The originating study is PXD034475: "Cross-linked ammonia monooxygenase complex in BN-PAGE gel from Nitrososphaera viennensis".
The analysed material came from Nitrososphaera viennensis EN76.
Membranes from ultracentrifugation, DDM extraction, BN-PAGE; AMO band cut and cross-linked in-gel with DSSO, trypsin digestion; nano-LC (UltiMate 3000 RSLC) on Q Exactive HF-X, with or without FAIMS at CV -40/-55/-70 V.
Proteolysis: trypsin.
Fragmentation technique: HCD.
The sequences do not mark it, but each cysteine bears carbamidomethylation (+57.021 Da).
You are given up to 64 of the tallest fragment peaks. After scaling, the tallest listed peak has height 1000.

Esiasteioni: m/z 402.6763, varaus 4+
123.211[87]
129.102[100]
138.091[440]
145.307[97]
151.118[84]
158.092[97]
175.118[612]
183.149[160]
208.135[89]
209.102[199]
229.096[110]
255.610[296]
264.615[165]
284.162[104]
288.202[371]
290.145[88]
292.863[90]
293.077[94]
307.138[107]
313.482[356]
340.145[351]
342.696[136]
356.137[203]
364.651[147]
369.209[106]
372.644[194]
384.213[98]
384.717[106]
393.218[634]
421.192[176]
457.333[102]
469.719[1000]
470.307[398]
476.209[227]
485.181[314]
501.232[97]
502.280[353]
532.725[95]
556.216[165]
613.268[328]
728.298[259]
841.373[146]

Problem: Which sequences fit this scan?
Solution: AHM[Oxidation]EANPLDHGEDR
Posterior probability: 99%
Other candidates: none in contention

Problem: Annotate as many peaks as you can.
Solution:
| m/z | ion |
|---|---|
| 158.092 | y_1-NH3+ |
| 175.118 | y_1+ |
| 209.102 | b_2+ |
| 290.145 | y_2+ |
| 307.138 | y_5++ |
| 313.482 | y_8+++ |
| 356.137 | b_3+ |
| 364.651 | y_6++ |
| 421.192 | y_7++ |
| 469.719 | y_8++ |
| 476.209 | y_4+ |
| 485.181 | b_4+ |
| 556.216 | b_5+ |
| 613.268 | y_5+ |
| 728.298 | y_6+ |
| 841.373 | y_7+ |

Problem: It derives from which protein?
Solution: Putative FeS cluster assembly protein sufD (sufD, A0A060HQN8), residues 129 to 142.

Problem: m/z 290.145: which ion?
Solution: m/z 290.145 corresponds to y_2+, i.e. the last 2 residues (DR), charge 1+.

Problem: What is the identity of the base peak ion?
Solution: m/z 469.719 is y_8++: the last 8 residues (PLDHGEDR), charge 2+.